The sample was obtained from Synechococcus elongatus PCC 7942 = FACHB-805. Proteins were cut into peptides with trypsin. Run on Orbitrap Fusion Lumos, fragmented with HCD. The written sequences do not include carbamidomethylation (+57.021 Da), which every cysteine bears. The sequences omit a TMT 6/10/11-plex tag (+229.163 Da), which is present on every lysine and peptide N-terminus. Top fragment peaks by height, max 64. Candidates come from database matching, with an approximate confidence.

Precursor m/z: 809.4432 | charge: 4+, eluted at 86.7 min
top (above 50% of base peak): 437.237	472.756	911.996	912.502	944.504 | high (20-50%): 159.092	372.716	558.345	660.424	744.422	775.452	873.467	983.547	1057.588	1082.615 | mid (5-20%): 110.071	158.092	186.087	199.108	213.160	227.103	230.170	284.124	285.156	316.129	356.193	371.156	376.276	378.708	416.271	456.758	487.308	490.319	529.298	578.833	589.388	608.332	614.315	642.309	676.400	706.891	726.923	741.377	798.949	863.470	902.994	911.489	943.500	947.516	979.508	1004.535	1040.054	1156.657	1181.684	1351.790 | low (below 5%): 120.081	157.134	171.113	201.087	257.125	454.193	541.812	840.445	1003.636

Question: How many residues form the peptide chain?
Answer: The peptide is 28 residues long.

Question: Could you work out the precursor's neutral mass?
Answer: It is 3233.744 Da, since (m/z − 1.00728) × 4 gives that value.

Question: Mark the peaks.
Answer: [(110.071, "imm. H"), (158.092, "int AN-CO"), (159.092, "imm. W"), (171.113, "int VA"), (186.087, "int AN"), (199.108, "int PE-CO"), (201.087, "int EA"), (213.160, "int IV"), (227.103, "int PE"), (230.170, "cleaved tag"), (257.125, "int ANA"), (284.124, "int PEG"), (285.156, "int VAN"), (316.129, "int WE"), (356.193, "int VANA"), (371.156, "int PEGS"), (376.276, "y1"), (416.271, "b2"), (456.758, "y6(2+)"), (487.308, "b3"), (490.319, "y2"), (541.812, "y8(2+)"), (558.345, "b4"), (589.388, "y3"), (608.332, "y16(3+)"), (660.424, "y4"), (676.400, "y11(2+)"), (726.923, "y12(2+)"), (744.422, "b5"), (775.452, "y5"), (798.949, "y14(2+)"), (863.470, "y15(2+)"), (873.467, "b6"), (902.994, "y16-H2O(2+)"), (911.996, "y16(2+)"), (912.502, "y6"), (944.504, "b7"), (947.516, "y17(2+)"), (983.547, "y7"), (1004.535, "y18(2+)"), (1040.054, "y19(2+)"), (1057.588, "b8"), (1082.615, "y8"), (1156.657, "b9"), (1181.684, "y9"), (1351.790, "y11")]

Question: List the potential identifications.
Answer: SVAAWEAIVANAPEGSTGLVVAHDAVNK
How sure: very strong
Close rivals: none